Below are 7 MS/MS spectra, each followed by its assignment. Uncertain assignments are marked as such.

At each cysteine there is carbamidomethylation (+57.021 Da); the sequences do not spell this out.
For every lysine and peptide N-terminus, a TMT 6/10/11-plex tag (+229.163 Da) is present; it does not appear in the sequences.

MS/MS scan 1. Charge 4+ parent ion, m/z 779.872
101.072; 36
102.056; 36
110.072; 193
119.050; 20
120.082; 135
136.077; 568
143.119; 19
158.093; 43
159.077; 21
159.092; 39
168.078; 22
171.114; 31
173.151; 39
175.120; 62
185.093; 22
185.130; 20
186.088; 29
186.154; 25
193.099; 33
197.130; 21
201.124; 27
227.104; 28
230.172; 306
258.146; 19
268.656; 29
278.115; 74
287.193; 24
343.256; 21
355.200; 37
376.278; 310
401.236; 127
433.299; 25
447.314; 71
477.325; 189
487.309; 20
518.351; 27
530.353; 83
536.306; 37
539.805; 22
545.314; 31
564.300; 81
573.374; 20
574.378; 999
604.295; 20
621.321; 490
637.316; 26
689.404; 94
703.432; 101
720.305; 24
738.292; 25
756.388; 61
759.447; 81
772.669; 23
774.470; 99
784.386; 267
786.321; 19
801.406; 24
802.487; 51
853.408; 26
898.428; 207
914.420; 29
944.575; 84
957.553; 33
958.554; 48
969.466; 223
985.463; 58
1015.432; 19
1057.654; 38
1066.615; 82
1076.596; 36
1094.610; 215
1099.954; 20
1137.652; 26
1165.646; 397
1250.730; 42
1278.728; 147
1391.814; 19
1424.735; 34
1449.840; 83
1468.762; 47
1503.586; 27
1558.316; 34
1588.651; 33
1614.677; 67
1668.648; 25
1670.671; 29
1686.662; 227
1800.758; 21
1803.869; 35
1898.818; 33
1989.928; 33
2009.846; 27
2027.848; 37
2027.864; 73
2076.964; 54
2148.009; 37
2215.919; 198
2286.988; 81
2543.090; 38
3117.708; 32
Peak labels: 376.278 y1 +K, 477.325 y2 +T, 574.378 y3 +P, 689.404 y4 +D, 802.487 y5 +L, 545.314 y8++ +MGV, 1989.928 y16, 2076.964 y17 +S, 2148.009 y18 +A, 287.193 b1 +G, 401.236 b2 +N, 564.300 b3 +Y, 621.321 b4 +G, 784.386 b5 +Y, 898.428 b6 +N, 969.466 b7 +A, 1686.662 b14, 1898.818 b16 +LV, 2027.848 b17 +E, 2215.919 b19 +MG, 2543.090 b22 +VLD, 604.295 b4-NH3, 1668.648 b14-H2O, 2009.846 b17-H2O, 536.306 a3, 756.388 a5, 158.093 int(NA-CO), 159.077 int(AS), 186.088 int(NA), 278.115 int(NY), 102.056 imm(E), 136.077 imm(Y), 230.172 intact tag
Top candidate: GNYGYNAASGEYGDLVEMGVLDPTK plus a calcium ion in place of two protons (+37.947 Da), site not determined
Probability correct: 0.90
Organism: Cupriavidus necator | Neutral mass: 3115.459 Da

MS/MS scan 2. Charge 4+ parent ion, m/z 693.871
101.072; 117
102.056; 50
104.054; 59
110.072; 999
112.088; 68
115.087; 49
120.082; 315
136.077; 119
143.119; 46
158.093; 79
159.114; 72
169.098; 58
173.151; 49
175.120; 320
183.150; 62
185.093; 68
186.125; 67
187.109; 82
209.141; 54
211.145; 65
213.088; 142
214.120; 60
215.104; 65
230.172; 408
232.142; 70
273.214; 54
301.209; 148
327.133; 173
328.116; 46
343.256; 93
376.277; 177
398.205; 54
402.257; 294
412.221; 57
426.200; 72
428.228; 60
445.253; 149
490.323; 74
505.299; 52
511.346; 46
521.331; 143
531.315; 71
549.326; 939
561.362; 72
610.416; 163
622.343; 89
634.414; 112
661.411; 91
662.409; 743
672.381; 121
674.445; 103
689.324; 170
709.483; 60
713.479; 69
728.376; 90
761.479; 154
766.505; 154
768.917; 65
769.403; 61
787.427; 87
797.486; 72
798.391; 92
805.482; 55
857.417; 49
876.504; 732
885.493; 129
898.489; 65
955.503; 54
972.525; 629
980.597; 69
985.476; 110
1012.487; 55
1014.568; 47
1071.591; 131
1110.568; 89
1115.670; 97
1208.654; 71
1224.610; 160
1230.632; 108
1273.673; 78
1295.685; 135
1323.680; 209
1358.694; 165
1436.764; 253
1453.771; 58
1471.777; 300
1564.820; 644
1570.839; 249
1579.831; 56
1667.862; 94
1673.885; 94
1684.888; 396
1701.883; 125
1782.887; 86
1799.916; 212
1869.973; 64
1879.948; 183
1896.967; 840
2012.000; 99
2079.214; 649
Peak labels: 175.120 y1 +R, 232.142 y2 +G, 445.253 y4 +NV, 672.381 y6 +NL, 885.493 y8 +VN, 972.525 y9 +S, 1071.591 y10 +V, 1208.654 y11 +H, 1799.916 y16, 1896.967 y17 +P, 2012.000 y18 +D, 301.209 b1 +A, 402.257 b2 +T, 549.326 b3 +F, 662.409 b4 +I, 761.479 b5 +V, 876.504 b6 +D, 1110.568 b8 +PD(+21.98), 1224.610 b9 +N, 1323.680 b10 +V, 1436.764 b11 +I, 1564.820 b12 +Q, 1701.883 b13 +H, 158.093 y1-NH3, 428.228 y4-NH3, 769.403 y7-NH3, 955.503 y9-NH3, 1782.887 y16-NH3, 1879.948 y17-NH3, 531.315 b3-H2O, 1869.973 b15-H2O, 273.214 a1, 521.331 a3, 634.414 a4, 1295.685 a10, 1673.885 a13, 159.114 int(VS-CO), 169.098 int(VS-H2O), 185.093 int(DP-CO), 186.125 int(NV-CO), 187.109 int(VS), 213.088 int(DP), 214.120 int(NV), 215.104 int(VD), 689.324 int(PD(+21.98)NVIQ), 101.072 imm(Q), 110.072 imm(H), 112.088 imm(R-NH3), 120.082 imm(F), 230.172 intact tag
Top candidate: ATFIVDPDNVIQHVSVNNLNVGR with a sodium ion in place of a proton (+21.982 Da); the site is not settled
Probability correct: 0.90
Organism: Cupriavidus necator | Neutral mass: 2771.455 Da

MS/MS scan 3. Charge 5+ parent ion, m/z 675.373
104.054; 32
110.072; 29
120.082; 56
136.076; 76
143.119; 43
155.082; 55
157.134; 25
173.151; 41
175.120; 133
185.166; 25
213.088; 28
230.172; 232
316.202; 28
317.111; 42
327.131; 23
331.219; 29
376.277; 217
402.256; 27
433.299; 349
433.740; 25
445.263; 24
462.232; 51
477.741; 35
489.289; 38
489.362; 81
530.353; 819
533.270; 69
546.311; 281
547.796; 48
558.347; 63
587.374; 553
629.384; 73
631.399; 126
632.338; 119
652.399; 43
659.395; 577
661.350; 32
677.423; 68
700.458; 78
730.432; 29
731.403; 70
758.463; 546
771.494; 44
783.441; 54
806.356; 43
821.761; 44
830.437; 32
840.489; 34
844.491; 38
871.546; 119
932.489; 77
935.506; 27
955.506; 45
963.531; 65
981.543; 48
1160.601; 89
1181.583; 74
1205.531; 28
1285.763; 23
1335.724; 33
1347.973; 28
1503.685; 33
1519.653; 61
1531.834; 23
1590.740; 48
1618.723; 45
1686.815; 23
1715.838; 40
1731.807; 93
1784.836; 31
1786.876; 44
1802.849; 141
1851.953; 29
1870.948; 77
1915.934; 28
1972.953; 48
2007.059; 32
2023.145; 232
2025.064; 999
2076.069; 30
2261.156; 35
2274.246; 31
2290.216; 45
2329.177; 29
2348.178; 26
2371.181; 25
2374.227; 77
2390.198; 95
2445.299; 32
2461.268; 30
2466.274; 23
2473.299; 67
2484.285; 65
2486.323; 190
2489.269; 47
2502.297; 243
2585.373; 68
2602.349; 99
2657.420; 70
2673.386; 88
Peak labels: 376.277 y1 +K, 433.299 y2 +G, 530.353 y3 +P, 587.374 y4 +G, 700.458 y5 +I, 771.494 y6 +A, 2290.216 y18, 2502.297 y20 +PD, 331.219 b1 +T, 402.256 b2 +A, 489.289 b3 +S, 546.311 b4 +G, 659.395 b5 +I, 758.463 b6 +V, 871.546 b7 +I, 2076.069 b16, 2261.156 b18 +QG, 2390.198 b19 +E, 2489.269 b20 +V, 2602.349 b21 +L, 2673.386 b22 +A, 2484.285 y20-H2O, 631.399 a5, 2461.268 a20, 155.082 int(GP), 213.088 int(PD), 327.131 int(PDN), 230.172 intact tag
Top candidate: TASGIVIPDNAAEKPDQGEVLAIGPGK + a potassium ion in place of a proton (+37.956 Da) (site open)
Probability correct: 0.90
Organism: Cupriavidus necator | Neutral mass: 3371.829 Da

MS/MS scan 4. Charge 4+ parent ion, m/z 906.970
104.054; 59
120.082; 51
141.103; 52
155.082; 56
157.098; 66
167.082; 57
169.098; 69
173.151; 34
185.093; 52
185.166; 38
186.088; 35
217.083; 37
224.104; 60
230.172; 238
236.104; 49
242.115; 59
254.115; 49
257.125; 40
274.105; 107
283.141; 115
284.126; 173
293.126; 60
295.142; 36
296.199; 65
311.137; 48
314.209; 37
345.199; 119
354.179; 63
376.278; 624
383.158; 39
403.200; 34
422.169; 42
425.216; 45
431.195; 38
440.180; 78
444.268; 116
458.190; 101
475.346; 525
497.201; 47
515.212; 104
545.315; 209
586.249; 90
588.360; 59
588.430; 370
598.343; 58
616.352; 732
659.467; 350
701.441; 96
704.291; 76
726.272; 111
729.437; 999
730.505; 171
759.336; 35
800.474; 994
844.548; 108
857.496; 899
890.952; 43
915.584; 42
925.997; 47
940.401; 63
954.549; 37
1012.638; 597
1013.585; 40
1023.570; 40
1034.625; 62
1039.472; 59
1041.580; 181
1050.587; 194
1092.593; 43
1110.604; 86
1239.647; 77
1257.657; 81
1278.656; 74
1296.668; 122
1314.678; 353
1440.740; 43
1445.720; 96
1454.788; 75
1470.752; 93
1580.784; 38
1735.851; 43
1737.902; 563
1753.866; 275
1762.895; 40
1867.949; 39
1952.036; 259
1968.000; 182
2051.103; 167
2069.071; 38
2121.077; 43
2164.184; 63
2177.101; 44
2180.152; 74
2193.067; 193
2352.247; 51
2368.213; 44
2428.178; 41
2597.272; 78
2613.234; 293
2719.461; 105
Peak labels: 376.278 y1 +K, 475.346 y2 +V, 588.430 y3 +L, 659.467 y4 +A, 730.505 y5 +A, 844.548 y6 +N, 915.584 y7 +A, 1012.638 y8 +P, 1753.866 y15, 1968.000 y17 +TL, 2180.152 y19 +LV, 2368.213 y21 +GM, 345.199 b1 +D, 444.268 b2 +V, 545.315 b3 +T, 616.352 b4 +A, 729.437 b5 +I, 800.474 b6 +A, 857.496 b7 +G, 954.549 b8 +P, 1041.580 b9 +S, 1257.657 b11 +SE, 1314.678 b12 +G, 1445.720 b13 +M, 2193.067 b20, 2613.234 b24, 1735.851 y15-H2O, 598.343 b4-H2O, 1023.570 b9-H2O, 1110.604 b10-H2O, 1239.647 b11-H2O, 1296.668 b12-H2O, 588.360 a4, 701.441 a5, 1013.585 a9, 141.103 int(PA-CO), 155.082 int(GP), 157.098 int(PS-CO), 167.082 int(PS-H2O), 169.098 int(PA), 185.093 int(PS), 186.088 int(AN), 217.083 int(SE), 224.104 int(GPS-H2O), 242.115 int(GPS), 257.125 int(ANA), 274.105 int(SEG), 283.141 int(PAN), 284.126 int(ADP), 296.199 int(LVT-H2O), 314.209 int(LVT), 354.179 int(PANA), 425.216 int(PANAA), 431.195 int(EGML), 458.190 int(PSSEG), 104.054 imm(M), 120.082 imm(F), 230.172 intact tag
Top candidate: DVTAIAGPSSEGMLVTLPADFSADPANAALVK and a calcium ion in place of two protons (+37.947 Da), position not fixed by the fragments
Probability correct: 0.90
Organism: Cupriavidus necator | Neutral mass: 3623.851 Da

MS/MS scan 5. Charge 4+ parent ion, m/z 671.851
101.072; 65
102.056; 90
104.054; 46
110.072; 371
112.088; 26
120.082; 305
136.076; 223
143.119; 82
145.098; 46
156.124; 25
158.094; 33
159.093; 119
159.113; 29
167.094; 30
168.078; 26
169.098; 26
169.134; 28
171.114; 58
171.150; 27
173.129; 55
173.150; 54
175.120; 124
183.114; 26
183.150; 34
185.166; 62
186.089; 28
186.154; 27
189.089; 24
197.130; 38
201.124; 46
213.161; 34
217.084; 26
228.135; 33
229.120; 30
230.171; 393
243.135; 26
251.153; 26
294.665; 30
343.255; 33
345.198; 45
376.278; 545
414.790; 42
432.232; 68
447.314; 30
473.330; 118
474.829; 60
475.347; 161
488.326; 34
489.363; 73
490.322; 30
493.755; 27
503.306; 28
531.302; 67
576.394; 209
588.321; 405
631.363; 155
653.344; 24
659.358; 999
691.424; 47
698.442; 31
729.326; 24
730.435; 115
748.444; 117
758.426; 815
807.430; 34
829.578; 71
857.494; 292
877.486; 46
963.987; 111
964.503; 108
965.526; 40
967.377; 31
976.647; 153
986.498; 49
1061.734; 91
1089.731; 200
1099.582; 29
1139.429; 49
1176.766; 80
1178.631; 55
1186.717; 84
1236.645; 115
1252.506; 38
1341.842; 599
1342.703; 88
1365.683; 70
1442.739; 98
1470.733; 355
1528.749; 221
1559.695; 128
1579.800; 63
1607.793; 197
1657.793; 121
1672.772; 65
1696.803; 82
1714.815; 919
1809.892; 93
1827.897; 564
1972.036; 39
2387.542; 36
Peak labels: 376.278 y1 +K, 475.347 y2 +V, 576.394 y3 +T, 691.424 y4 +D, 748.444 y5 +G, 986.498 y7 +SE(+21.98), 493.755 y7++, 1099.582 y8 +I, 1236.645 y9 +H, 1365.683 y10 +E, 1528.749 y11 +Y, 1657.793 y12 +E, 1714.815 y13 +G, 1827.897 y14 +L, 963.987 y15++ +V, 345.198 b1 +D, 432.232 b2 +S, 531.302 b3 +V, 588.321 b4 +G, 659.358 b5 +A, 758.426 b6 +V, 857.494 b7 +V, 730.435 y5-H2O, 1696.803 y13-H2O, 1809.892 y14-H2O, 503.306 a3, 631.363 a5, 1342.703 p++, 143.119 int(AV-CO), 171.114 int(AV), 173.129 int(IS-CO), 183.114 int(IS-H2O), 185.166 int(VL-CO), 189.089 int(DT-CO), 201.124 int(IS), 213.161 int(VL), 217.084 int(DT), 228.135 int(VGA), 251.153 int(HI), 102.056 imm(E), 110.072 imm(H), 136.076 imm(Y), 230.171 intact tag
Top candidate: DSVGAVVLGEYEHISEGDTVK, carrying a sodium ion in place of a proton (+21.982 Da) at an undetermined site
Probability correct: 0.90
Organism: Cupriavidus necator | Neutral mass: 2683.375 Da

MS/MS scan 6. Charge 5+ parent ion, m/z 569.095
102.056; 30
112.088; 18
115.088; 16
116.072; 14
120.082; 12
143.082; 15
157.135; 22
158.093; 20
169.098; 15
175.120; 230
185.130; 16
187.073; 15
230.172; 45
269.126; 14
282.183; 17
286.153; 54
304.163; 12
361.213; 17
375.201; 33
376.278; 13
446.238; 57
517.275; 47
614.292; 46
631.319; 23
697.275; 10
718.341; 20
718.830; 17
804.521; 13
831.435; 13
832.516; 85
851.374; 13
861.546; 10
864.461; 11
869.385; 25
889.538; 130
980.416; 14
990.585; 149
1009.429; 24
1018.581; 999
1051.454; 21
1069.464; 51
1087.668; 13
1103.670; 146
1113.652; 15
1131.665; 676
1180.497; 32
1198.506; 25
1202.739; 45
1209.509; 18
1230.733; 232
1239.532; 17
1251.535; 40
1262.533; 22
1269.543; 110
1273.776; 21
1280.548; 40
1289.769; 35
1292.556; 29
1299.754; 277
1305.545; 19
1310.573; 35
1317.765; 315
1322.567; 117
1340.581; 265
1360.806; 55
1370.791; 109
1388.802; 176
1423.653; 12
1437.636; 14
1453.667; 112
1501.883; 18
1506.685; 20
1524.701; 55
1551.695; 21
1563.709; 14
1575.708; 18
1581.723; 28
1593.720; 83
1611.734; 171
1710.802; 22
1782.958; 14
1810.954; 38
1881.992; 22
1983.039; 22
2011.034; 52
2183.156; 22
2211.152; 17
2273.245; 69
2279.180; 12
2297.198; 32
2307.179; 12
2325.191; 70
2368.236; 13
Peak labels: 175.120 y1 +R, 304.163 y2 +E, 375.201 y3 +A, 446.238 y4 +A, 517.275 y5 +A, 631.319 y6 +N, 831.435 y8 +LS, 1198.506 y11 +E(+37.95)AE, 1269.543 y12 +A, 1340.581 y13 +A, 1453.667 y14 +I, 1524.701 y15 +A, 1611.734 y16 +S, 1710.802 y17 +V, 361.213 b1 +M, 832.516 b3 +NK, 889.538 b4 +G, 1018.581 b5 +E, 1131.665 b6 +L, 1230.733 b7 +V, 1317.765 b8 +S, 1388.802 b9 +A, 1501.883 b10 +I, 1810.954 b13 +AAE(+37.95), 1881.992 b14 +A, 2011.034 b15 +E, 2211.152 b17 +LS, 2325.191 b18 +N, 158.093 y1-NH3, 286.153 y2-H2O, 614.292 y6-NH3, 1180.497 y11-H2O, 1251.535 y12-H2O, 1322.567 y13-H2O, 718.830 y14-NH3++, 1506.685 y15-H2O, 1593.720 y16-H2O, 1113.652 b6-H2O, 1299.754 b8-H2O, 1370.791 b9-H2O, 2307.179 b18-H2O, 804.521 a3, 861.546 a4, 990.585 a5, 1103.670 a6, 1202.739 a7, 1289.769 a8, 1360.806 a9, 1782.958 a13, 1983.039 a15, 2183.156 a17, 2297.198 a18, 115.088 int(AA-CO), 143.082 int(AA), 157.135 int(AI-CO), 185.130 int(AI), 187.073 int(GE), 102.056 imm(E), 112.088 imm(R-NH3), 230.172 intact tag
Top candidate: MNKGELVSAIAAEAELSNAAAER and a calcium ion in place of two protons (+37.947 Da), position not fixed by the fragments
Probability correct: 0.90
Organism: Cupriavidus necator | Neutral mass: 2840.439 Da

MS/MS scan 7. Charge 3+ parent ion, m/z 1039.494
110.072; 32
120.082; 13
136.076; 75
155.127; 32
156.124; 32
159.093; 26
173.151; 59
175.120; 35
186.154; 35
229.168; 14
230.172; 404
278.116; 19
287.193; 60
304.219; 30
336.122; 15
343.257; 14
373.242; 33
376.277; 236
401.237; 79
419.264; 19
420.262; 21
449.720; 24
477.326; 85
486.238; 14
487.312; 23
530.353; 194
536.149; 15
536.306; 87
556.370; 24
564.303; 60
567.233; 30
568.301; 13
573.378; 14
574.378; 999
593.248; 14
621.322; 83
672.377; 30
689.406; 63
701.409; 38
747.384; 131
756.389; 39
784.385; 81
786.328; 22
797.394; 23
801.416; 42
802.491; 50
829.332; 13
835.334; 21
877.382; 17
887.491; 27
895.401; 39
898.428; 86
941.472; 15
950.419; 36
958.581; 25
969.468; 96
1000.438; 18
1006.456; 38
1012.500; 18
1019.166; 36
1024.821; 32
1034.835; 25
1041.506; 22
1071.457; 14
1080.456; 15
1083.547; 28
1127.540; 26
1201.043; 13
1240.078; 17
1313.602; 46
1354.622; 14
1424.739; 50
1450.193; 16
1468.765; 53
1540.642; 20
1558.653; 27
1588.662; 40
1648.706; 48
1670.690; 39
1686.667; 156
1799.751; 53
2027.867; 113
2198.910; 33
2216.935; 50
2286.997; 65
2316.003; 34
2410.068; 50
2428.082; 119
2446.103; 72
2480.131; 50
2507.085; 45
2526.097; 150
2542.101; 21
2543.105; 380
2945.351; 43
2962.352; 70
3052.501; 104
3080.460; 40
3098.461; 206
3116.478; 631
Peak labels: -
Top candidate: no confident match
Neutral mass: 3115.460 Da

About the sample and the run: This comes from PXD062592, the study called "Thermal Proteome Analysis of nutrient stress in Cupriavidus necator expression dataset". Material from Cupriavidus necator H16 was analysed. The digest was prepared with trypsin. Acquired on Q Exactive. Peaks come from MaxQuant's processed lists, in which most multiply charged fragments are given as 1+.